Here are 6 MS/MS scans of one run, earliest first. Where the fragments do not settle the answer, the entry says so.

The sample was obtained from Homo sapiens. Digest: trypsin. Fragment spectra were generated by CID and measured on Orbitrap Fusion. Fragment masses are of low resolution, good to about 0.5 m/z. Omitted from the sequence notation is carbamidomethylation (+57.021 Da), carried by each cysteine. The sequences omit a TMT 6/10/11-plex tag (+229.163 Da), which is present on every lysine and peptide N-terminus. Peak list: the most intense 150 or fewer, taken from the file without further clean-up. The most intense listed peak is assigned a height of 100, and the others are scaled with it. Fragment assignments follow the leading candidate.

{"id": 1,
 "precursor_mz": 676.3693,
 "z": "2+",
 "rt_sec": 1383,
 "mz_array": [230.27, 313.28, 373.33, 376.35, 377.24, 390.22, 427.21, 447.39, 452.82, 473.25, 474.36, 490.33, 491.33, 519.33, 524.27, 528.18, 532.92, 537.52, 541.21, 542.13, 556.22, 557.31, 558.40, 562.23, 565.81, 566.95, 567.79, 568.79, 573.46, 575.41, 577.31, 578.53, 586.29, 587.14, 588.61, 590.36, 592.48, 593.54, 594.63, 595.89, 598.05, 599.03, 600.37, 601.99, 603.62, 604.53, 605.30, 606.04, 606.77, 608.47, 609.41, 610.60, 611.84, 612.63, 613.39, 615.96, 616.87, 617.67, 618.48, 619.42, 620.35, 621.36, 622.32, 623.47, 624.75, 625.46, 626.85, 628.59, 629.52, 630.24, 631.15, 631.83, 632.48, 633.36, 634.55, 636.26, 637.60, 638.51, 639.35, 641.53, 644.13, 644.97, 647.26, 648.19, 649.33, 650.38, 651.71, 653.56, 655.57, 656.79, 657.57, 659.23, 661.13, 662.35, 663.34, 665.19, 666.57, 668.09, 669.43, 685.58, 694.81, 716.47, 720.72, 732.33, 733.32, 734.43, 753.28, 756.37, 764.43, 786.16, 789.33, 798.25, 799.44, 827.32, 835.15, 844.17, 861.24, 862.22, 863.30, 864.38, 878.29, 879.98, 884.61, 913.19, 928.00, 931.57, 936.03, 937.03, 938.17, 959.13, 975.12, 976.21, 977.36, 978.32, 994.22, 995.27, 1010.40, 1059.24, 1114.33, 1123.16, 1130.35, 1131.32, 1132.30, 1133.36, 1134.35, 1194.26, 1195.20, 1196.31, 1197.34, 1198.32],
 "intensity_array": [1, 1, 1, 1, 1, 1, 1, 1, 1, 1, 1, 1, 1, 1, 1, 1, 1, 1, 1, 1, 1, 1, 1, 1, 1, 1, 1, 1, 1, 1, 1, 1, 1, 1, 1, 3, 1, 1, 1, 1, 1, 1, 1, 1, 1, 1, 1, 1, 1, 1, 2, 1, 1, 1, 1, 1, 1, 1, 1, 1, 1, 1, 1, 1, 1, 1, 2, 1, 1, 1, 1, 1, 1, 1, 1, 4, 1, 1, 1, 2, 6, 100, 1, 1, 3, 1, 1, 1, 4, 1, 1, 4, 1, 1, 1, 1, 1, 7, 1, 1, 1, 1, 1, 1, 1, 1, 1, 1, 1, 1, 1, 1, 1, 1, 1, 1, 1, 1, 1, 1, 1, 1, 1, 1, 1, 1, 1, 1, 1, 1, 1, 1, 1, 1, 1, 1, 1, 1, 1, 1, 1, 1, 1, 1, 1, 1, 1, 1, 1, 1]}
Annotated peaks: nothing assigned
Peptide: M[+15.9949]NELENK 0.60; else another sequence or form 0.40

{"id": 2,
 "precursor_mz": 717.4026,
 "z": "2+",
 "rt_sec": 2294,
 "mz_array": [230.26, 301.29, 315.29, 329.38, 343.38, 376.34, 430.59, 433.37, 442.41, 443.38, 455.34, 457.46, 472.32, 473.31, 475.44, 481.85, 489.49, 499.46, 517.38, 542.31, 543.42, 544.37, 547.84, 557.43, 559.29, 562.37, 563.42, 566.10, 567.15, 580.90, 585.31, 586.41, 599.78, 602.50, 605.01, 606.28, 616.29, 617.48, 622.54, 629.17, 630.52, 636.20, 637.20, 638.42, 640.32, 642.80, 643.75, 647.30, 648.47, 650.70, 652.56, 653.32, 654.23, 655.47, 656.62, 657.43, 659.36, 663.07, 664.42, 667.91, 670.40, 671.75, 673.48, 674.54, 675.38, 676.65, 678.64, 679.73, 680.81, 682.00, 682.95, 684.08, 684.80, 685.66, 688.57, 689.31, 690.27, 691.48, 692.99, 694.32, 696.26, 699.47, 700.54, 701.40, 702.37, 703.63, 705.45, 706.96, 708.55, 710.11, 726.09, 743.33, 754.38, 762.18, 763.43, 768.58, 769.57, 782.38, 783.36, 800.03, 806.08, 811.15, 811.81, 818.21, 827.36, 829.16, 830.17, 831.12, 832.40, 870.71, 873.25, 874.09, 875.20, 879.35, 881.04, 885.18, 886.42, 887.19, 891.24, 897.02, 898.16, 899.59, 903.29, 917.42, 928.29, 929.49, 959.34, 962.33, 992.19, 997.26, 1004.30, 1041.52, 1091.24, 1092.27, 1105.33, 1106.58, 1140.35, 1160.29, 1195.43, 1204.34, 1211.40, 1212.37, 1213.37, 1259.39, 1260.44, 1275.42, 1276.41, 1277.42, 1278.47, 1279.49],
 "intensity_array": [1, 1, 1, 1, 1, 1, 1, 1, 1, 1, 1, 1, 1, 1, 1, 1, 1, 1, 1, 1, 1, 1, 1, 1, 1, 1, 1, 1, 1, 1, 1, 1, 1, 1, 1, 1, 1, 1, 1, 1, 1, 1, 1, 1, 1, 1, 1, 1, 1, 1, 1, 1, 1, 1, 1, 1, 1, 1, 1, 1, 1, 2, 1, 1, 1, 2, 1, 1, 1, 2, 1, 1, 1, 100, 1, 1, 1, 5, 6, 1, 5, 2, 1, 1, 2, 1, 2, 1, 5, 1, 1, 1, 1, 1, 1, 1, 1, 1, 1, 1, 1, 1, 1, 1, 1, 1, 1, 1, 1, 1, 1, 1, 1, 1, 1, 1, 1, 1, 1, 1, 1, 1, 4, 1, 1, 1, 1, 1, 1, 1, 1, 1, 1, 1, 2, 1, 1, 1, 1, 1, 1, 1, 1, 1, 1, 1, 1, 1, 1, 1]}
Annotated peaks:
708.55,precursor-H2O++
Peptide: VLTQM[+15.9949]GSPSIR 0.90
Cleavages seen: 0 of 10

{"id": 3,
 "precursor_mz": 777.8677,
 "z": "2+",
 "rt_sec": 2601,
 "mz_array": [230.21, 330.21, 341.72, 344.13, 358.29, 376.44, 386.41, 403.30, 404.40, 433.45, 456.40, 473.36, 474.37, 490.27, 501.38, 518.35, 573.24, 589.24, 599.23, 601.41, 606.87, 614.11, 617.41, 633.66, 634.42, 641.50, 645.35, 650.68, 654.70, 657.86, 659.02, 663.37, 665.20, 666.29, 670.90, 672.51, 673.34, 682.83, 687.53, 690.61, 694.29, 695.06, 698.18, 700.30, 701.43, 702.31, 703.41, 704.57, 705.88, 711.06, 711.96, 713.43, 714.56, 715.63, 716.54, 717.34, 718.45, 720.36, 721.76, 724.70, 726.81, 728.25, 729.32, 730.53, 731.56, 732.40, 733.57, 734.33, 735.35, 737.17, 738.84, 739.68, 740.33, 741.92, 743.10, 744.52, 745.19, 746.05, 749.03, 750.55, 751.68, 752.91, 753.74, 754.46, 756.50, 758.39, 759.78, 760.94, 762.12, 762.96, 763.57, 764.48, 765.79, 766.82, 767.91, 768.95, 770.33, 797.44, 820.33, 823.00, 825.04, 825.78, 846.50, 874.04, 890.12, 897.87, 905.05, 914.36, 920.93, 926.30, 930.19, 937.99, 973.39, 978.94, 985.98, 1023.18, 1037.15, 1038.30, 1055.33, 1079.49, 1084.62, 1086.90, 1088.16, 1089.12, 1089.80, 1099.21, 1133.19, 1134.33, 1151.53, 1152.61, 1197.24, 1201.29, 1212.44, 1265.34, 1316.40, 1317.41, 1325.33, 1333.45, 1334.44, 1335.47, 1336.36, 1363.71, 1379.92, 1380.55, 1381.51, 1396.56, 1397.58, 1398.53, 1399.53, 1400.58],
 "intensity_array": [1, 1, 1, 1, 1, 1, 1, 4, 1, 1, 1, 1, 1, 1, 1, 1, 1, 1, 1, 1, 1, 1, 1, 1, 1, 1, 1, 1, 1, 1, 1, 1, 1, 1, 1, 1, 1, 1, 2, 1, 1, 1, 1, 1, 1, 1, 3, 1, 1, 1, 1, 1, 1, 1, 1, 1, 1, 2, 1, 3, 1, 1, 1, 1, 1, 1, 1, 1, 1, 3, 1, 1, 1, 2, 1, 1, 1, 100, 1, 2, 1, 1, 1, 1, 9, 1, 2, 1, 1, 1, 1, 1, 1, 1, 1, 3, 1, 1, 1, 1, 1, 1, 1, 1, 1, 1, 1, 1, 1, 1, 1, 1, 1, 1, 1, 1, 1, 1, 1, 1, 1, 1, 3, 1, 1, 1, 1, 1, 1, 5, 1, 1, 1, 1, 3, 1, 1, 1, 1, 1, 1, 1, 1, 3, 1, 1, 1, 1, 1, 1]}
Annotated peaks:
403.30,y3
404.40,y3 iso1
768.95,precursor-H2O++
1152.61,b7
1380.55,b9
1381.51,b9 iso1
Peptide: QCM[+15.9949]CLVDLDR 0.90
Cleavages seen: 2 of 9

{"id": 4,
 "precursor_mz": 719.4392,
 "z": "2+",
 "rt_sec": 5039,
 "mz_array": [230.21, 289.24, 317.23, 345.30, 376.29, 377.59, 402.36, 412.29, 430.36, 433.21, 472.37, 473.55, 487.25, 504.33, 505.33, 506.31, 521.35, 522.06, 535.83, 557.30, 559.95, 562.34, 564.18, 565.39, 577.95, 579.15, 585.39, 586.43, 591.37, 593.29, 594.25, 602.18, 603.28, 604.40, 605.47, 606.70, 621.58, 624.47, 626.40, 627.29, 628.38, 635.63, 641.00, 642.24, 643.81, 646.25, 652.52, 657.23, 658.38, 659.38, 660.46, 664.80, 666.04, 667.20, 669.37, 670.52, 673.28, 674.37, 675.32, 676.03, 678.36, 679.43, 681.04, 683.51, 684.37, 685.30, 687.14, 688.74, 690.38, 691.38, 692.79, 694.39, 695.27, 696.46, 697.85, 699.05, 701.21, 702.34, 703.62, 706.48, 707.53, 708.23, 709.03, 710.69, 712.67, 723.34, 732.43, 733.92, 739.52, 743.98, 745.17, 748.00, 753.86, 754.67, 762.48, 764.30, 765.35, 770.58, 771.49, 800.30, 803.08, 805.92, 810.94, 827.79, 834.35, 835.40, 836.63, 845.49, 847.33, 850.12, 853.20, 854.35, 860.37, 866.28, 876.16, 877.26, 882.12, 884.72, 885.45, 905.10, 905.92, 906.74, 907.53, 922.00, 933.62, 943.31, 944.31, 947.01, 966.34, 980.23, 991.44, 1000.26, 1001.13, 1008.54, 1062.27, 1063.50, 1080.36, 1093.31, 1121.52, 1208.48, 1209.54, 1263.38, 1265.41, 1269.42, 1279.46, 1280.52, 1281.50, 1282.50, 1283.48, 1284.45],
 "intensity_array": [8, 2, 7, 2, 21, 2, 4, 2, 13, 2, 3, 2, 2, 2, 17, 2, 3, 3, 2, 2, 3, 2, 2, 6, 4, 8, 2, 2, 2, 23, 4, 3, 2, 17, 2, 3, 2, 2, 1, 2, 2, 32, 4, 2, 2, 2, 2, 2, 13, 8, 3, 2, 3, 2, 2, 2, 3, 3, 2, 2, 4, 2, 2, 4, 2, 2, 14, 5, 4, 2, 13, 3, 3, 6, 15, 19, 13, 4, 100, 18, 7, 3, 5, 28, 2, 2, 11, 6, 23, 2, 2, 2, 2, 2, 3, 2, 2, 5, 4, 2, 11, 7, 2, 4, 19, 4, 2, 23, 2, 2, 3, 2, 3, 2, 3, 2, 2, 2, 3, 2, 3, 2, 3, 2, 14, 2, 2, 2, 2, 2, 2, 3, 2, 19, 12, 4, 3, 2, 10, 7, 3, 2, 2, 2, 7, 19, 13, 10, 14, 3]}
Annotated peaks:
289.24,a1
317.23,b1
376.29,y1
402.36,a2
430.36,b2
505.33,y2
506.31,y2 iso1
565.39,a3
593.29,b3
594.25,b3 iso1
604.40,y3
605.47,y3 iso1
706.48,b4
707.53,b4 iso1
710.69,precursor-H2O++
732.43,y4
834.35,b5
835.40,b5 iso1
845.49,y5
933.62,b6
1008.54,y6
1121.52,y7
Peptide: SLYLQVEK 0.99
Cleavages seen: 7 of 7

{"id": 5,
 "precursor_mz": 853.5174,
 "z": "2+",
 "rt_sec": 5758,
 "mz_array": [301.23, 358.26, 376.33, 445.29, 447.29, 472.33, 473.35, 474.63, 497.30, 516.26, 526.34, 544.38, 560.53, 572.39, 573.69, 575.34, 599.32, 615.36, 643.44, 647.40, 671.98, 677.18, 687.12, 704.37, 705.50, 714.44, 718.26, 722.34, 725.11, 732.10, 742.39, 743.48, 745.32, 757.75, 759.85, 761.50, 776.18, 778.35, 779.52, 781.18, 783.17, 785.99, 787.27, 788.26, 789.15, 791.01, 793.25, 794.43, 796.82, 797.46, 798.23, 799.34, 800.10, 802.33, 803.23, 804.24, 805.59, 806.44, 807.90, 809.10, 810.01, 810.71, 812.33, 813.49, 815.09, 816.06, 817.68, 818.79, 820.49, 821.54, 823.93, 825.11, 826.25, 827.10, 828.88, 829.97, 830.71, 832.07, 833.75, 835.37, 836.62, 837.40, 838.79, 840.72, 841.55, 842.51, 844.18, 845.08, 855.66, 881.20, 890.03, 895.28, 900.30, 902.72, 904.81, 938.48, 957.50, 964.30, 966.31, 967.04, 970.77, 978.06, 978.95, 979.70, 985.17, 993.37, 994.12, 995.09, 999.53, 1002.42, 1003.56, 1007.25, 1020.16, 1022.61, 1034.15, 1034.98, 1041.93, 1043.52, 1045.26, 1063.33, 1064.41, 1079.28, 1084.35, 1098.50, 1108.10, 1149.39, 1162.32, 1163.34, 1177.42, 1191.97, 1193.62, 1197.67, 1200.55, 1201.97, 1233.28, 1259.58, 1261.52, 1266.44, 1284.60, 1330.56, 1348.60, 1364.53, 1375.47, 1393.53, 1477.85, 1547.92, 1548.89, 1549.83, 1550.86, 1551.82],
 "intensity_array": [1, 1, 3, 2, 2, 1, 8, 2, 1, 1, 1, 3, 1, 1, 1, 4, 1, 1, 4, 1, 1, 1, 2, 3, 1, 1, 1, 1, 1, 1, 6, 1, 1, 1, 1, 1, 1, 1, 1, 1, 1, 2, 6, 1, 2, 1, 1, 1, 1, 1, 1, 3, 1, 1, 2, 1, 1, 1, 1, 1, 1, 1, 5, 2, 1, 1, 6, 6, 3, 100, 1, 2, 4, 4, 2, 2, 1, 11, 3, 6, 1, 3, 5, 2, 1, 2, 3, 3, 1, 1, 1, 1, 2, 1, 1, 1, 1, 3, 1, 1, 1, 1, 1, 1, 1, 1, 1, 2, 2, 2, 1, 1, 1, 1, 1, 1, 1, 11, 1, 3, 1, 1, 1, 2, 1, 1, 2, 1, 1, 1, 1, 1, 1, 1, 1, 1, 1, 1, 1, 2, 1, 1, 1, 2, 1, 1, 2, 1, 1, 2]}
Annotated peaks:
376.33,y1
544.38,b3
643.44,b4
704.37,y5
705.50,y5 iso1
742.39,b5
743.48,b5 iso1
837.40,b6-H2O
Peptide: QSVVVLM[+15.9949]GSLAK 0.99
Cleavages seen: 5 of 11

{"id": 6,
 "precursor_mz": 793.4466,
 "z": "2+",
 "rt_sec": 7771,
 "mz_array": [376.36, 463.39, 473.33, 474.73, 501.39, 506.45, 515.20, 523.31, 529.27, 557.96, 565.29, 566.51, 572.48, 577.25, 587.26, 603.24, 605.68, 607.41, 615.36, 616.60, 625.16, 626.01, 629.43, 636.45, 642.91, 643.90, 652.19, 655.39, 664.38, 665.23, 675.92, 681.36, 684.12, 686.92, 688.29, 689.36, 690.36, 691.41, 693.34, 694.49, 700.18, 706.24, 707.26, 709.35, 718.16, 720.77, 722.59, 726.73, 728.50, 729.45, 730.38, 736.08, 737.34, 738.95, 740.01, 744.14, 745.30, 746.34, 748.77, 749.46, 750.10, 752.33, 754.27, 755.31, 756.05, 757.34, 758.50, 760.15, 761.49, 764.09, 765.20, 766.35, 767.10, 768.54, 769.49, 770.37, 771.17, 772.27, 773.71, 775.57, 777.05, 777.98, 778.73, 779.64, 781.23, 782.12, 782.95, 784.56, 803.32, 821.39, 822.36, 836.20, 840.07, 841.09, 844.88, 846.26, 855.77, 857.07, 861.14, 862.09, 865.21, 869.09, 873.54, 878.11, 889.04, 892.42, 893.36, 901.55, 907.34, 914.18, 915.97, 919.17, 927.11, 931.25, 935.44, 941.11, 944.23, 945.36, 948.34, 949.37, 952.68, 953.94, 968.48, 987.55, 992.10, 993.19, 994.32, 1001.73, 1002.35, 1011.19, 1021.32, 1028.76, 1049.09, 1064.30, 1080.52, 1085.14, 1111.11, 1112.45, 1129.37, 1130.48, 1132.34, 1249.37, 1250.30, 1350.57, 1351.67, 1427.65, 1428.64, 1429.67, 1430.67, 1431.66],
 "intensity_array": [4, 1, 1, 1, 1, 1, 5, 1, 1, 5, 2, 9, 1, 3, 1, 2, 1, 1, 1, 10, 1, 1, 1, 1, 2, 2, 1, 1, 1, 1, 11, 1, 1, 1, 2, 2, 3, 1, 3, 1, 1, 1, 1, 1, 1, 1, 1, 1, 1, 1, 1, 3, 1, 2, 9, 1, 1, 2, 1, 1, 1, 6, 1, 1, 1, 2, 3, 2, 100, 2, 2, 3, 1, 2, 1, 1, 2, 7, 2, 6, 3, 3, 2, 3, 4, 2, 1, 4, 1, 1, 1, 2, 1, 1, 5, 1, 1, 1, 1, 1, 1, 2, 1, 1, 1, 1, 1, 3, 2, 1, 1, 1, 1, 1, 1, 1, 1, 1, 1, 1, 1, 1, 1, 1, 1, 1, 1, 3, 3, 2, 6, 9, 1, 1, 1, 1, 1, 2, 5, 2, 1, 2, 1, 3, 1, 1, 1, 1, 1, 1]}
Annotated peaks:
376.36,y1
693.34,y4
694.49,y4 iso1
784.56,precursor-H2O++
1028.76,y7
Peptide: GTLGGMFGM[+15.9949]LK 0.90
Cleavages seen: 3 of 10